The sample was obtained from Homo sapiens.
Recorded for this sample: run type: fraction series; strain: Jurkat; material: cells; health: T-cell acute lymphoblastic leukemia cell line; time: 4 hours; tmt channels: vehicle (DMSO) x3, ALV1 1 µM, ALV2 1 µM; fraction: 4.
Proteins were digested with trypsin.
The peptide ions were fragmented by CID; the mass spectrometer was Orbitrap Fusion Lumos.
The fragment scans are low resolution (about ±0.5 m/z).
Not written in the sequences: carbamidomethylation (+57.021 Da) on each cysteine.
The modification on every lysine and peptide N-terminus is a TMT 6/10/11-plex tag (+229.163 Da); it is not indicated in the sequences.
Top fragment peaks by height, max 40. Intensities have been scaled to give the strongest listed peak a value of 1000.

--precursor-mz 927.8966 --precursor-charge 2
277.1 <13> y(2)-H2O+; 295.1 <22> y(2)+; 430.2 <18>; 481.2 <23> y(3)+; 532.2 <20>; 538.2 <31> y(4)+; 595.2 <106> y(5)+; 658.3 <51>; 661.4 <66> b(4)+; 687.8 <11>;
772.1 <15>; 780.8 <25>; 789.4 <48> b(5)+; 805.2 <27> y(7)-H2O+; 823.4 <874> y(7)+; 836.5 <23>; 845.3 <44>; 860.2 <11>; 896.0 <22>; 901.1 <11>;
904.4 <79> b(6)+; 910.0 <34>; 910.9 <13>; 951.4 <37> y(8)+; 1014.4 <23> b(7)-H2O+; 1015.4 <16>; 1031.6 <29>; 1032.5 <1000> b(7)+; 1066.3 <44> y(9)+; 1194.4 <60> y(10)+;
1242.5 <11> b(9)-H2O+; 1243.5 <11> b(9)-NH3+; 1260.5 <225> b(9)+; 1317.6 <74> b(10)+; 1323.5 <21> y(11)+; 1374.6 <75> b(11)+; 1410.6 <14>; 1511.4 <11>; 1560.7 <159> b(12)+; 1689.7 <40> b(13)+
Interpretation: NTSEQDQPMGGWEM(ox)
Match confidence: 0.99
Modified residues: oxidation on M14
Chemical formula: C73[13C]4H116N19[15N]O29S2
Monoisotopic mass: 1853.7763 Da
Precursor error: +1.3 ppm
Explained intensity: 89%
Bonds covered: 10 of 13
Source protein: Lamin-B1 (LMNB1, P20700)
Protein positions: 458-471
Neutral mass: 1853.779 Da
Order not shown by the fragments: N1-S3, P8-M9